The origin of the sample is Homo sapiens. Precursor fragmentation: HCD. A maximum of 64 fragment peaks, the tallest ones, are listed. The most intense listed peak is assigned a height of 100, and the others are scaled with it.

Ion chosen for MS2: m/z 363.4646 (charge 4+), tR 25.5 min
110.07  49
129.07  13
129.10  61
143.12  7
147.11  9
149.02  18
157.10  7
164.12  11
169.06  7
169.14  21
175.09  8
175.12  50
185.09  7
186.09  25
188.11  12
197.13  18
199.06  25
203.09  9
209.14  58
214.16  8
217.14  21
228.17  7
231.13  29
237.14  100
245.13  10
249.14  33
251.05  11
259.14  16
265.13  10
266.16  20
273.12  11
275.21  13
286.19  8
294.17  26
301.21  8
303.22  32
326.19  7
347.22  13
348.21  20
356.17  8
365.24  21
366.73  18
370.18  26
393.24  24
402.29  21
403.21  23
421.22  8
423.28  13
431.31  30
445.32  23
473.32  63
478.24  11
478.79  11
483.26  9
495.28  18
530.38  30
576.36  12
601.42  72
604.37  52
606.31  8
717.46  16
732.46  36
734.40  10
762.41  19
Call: VHKPSGQIMAVKR
Probability: 99%
Competing matches: none
Mass error: +3.8 ppm
Taxon: Homo sapiens
Neutral mass: 1449.829 Da
Labelled peaks: 110.07 [imm H] | 175.12 [y1] | 209.14 [a2] | 237.14 [b2] | 273.12 [internal SGQ] | 286.19 [y2-NH3] | 294.17 [y5-NH3^2] | 303.22 [y2] | 347.22 [b3-H2O] | 348.21 [b3-NH3] | 365.24 [b3] | 370.18 [internal PSGQ] | 402.29 [y3] | 473.32 [y4] | 483.26 [internal PSGQI] | 604.37 [y5] | 717.46 [y6] | 734.40 [b7]